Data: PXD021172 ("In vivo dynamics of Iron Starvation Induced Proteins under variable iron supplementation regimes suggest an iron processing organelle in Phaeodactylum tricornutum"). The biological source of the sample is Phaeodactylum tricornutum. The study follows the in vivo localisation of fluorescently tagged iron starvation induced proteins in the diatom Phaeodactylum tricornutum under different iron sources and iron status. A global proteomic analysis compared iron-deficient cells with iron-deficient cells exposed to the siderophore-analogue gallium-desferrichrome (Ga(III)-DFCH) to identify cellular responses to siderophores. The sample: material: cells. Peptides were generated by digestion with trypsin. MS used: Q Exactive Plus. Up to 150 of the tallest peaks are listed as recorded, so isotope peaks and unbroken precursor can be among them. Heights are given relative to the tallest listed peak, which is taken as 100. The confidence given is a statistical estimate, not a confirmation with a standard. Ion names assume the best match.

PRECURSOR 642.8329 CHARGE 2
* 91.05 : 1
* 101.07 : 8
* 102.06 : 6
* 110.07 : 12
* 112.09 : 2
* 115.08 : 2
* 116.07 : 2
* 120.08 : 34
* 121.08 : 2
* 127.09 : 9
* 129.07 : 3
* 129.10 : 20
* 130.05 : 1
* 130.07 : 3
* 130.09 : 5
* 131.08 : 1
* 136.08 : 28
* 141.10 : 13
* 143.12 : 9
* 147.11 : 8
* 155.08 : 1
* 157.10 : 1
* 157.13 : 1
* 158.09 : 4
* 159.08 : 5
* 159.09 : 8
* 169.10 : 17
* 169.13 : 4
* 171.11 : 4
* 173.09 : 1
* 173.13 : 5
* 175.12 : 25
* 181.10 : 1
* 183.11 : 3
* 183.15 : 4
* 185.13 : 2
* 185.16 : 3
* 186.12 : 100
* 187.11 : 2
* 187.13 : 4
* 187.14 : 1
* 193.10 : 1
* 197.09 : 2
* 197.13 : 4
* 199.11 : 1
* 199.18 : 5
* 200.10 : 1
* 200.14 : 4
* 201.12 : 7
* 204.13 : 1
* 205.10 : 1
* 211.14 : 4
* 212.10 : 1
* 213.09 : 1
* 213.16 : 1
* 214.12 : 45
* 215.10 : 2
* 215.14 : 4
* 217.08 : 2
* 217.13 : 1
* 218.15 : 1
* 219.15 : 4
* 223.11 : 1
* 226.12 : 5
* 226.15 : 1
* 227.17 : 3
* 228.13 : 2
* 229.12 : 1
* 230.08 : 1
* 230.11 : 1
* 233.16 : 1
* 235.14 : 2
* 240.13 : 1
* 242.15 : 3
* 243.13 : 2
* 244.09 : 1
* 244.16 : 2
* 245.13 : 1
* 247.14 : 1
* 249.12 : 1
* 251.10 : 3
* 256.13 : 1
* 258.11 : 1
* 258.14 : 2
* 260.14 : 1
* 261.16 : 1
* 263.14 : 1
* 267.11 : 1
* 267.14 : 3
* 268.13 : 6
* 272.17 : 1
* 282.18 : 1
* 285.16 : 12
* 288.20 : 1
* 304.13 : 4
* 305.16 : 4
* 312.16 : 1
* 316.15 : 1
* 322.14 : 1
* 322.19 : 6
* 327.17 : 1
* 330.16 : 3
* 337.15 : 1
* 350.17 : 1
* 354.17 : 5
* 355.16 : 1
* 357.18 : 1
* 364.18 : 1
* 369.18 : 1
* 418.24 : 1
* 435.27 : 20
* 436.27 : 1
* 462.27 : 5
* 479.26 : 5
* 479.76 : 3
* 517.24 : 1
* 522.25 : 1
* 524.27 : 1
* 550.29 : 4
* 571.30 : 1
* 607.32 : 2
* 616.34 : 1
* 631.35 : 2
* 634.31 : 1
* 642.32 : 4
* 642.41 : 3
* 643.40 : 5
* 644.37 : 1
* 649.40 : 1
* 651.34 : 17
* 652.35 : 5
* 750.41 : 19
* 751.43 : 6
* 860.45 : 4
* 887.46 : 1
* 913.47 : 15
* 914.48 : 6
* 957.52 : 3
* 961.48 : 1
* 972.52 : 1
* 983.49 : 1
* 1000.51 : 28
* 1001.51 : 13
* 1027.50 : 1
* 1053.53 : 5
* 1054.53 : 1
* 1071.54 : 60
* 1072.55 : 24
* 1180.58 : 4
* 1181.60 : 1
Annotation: a2 at 186.12, y9 at 1071.54, b2 at 214.12, Imm-F at 120.08, y8 at 1000.51, Imm-Y at 136.08, y1 at 175.12, y9 isotope at 1072.55, y3 at 435.27, y6 at 750.41, y5 at 651.34, y7 at 913.47, y8 isotope at 1001.51, b3 at 285.16, int VA-CO at 143.12, int VT at 201.12, b3-NH3 at 268.13, y2 at 322.19, y7 isotope at 914.48, int VT-CO at 173.13, y5 isotope at 652.35, int AS at 159.08, b4-H2O at 354.17, y9-H2O at 1053.53, a2 isotope at 187.13, y4 at 550.29, y2-NH3 at 305.16, int VA at 171.11, y1-NH3 at 158.09, int SY at 251.10, b3-H2O at 267.14, int VT-H2O at 183.11, int TD at 217.08, b2-NH3 at 197.09, Imm-F isotope at 121.08, int YV-CO at 235.14, Imm-R-NH3 at 112.09, int VAS at 258.14, y3 isotope at 436.27, int IF at 261.16, int DI at 229.12, y3-NH3 at 418.24, int AS-CO at 131.08, int IF-CO at 233.16, int YV at 263.14, y9-H2O isotope at 1054.53, int SYV at 350.17, b6 at 634.31, int SY-CO at 223.11, b4-NH3 at 355.16, b5-H2O at 517.24, int VAS-H2O at 240.13, int YVT at 364.18
Peptide: NVASYVTDIFR 99%
Modified residues: none
Calculated monoisotopic mass: 1283.6510 Da
Intensity explained: 66%
Protein match: cysteine--tRNA ligase (PHATRDRAFT_26346, B7FUX6)
Position in protein: 449-459